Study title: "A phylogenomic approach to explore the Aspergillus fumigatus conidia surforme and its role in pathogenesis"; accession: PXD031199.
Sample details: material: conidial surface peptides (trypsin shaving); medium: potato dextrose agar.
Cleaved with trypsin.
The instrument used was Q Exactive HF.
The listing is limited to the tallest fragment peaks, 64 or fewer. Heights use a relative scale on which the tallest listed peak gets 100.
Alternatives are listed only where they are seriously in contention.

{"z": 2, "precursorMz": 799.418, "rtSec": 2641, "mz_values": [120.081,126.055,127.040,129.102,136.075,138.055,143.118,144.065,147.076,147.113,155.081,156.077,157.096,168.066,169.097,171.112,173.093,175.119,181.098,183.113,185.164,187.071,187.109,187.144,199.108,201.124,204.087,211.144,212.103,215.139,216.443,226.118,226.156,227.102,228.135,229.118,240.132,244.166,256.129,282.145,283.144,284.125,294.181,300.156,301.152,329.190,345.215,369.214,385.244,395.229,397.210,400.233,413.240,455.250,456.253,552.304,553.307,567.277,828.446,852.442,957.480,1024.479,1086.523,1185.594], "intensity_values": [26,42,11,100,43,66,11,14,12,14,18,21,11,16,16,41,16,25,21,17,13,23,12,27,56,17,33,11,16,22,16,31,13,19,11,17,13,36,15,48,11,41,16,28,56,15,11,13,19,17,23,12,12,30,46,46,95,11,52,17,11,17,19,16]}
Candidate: TPTIVEEPGELSTPK (prob. 50%); alternatively TPTIVEEPGEISTPK (prob. 50%)
The I/L forms fit the peaks equally well.
Fragment matches, taking the likeliest candidate:
- y1, 147.11
- y2, 244.17
- y3, 345.22
- y8, 828.45
- y9, 957.48
- y10, 1086.52
- y11, 1185.59
- b2, 199.11
- b3, 300.16
- b4, 413.24
- y1-18, 129.10
- y2-18, 226.16
- b2-18, 181.10
- b3-18, 282.15
- b4-18, 395.23
- a2, 171.11
- a4, 385.24
- internal-EPG, 284.13
- internal-PGEL, 397.21